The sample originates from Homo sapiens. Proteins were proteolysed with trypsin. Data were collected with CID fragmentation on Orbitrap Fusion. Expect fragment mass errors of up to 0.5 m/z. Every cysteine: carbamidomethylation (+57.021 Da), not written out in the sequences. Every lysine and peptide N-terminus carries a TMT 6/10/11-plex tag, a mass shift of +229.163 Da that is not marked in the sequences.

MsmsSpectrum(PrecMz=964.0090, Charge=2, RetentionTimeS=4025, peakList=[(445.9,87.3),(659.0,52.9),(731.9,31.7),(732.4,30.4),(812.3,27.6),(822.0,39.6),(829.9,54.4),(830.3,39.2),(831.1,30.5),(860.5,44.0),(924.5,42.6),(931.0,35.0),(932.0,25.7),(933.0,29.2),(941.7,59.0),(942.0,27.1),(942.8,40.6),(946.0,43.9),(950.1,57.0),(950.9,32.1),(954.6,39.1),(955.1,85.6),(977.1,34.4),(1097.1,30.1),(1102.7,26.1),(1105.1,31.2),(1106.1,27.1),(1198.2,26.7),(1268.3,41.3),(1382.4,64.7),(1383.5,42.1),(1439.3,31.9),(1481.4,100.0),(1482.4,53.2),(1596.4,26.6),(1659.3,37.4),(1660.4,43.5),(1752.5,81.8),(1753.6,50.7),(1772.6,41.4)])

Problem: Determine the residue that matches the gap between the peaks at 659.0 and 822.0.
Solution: Subtraction gives 163.0, which matches the residue mass of tyrosine (Y) (163.1).

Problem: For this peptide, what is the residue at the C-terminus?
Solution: Arginine, written R.

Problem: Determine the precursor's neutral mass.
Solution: 1926.003 Da = 2 × (m/z − 1.00728).

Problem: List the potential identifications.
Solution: TDVNYQFTQIVVDR
Match confidence: almost certain

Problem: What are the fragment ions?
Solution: 445.9 [b2] | 659.0 [b4] | 812.3 [y7-H2O] | 822.0 [b5] | 830.3 [y7] | 933.0 [b6-NH3] | 950.1 [b6] | 950.9 [b6 isotope] | 955.1 [p-H2O++] | 977.1 [y8] | 1097.1 [b7] | 1105.1 [y9] | 1106.1 [y9 isotope] | 1198.2 [b8] | 1268.3 [y10] | 1382.4 [y11] | 1383.5 [y11 isotope] | 1439.3 [b10] | 1481.4 [y12] | 1482.4 [y12 isotope] | 1596.4 [y13] | 1752.5 [b13] | 1753.6 [b13 isotope]

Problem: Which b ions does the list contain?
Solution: b2, b4, b5, b6, b7, b8, b10 and b13.

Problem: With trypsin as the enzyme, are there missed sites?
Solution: The peptide contains none.